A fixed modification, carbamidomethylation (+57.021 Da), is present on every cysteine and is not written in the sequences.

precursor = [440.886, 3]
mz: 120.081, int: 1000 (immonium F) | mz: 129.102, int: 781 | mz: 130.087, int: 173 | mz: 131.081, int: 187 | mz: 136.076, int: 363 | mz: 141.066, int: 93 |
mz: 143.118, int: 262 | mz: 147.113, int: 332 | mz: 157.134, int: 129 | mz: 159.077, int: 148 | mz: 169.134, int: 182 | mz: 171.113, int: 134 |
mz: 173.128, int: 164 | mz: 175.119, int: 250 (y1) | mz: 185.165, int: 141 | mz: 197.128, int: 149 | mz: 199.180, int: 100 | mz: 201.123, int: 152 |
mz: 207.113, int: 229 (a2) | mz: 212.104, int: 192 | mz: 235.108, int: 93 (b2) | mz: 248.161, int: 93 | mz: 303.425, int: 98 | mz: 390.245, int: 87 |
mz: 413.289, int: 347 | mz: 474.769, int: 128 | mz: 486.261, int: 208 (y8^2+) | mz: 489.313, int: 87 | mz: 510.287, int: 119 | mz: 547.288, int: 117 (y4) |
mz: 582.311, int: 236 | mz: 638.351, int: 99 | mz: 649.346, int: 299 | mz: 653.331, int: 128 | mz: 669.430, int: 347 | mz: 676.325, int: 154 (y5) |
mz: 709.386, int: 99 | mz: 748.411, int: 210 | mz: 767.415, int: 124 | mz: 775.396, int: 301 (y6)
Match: FSDPVVEDEKR
Match confidence: 0.99
Chemical formula: C57H89N15O21 | Calculated monoisotopic mass: 1319.6357 Da | Explained intensity: 28% | Bond coverage: 6 of 10 | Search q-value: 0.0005 | Measured neutral mass: 1319.636 Da

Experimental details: Protein cleavage by trypsin. MS2 fragmentation method: HCD.